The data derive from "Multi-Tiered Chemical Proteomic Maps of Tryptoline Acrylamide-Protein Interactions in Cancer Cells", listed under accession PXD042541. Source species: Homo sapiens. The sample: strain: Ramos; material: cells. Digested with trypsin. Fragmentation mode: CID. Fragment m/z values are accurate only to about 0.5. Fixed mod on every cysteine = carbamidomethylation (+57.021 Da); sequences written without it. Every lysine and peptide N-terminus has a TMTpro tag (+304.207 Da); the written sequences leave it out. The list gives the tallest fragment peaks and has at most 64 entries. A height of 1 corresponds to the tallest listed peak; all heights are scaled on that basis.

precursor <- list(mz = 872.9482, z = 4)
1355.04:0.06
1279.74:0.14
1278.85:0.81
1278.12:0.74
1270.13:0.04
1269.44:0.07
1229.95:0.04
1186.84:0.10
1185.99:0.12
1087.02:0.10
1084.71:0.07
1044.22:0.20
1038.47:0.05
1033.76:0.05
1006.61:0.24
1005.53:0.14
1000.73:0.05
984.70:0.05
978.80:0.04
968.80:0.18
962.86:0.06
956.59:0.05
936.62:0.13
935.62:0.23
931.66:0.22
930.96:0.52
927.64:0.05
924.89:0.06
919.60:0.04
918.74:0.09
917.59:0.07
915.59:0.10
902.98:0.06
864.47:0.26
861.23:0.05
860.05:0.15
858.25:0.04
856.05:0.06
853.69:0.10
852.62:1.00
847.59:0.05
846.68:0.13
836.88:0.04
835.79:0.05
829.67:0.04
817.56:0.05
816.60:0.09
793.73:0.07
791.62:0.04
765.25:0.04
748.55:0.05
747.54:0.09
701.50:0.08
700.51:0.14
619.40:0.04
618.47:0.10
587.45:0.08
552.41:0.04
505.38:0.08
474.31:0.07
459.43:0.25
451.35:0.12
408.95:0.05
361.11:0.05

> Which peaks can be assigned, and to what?
361.11 y3+, 474.31 y4+, 587.45 y5+, 700.51 y6+, 927.64 y8+, 984.70 y9+, 1185.99 y20++, 505.38 b2+, 618.47 b3+, 747.54 b4+, 935.62 b6+, 917.59 b6-H2O+, 619.40 b3+ 13C, 701.50 y6+ 13C, 748.55 b4+ 13C, 936.62 b6+ 13C

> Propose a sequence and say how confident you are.
SLLESTPSPVVFCHNDCQEGNILLLEGR
Certainty: confident, 99%

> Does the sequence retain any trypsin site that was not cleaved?
Missed sites: 0.

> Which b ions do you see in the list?
b2, b3, b4 and b6.

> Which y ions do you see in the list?
y3, y4, y5, y6, y8, y9 and y20.

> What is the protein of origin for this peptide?
Choline kinase alpha (CHKA, P35790), residues 291 to 318.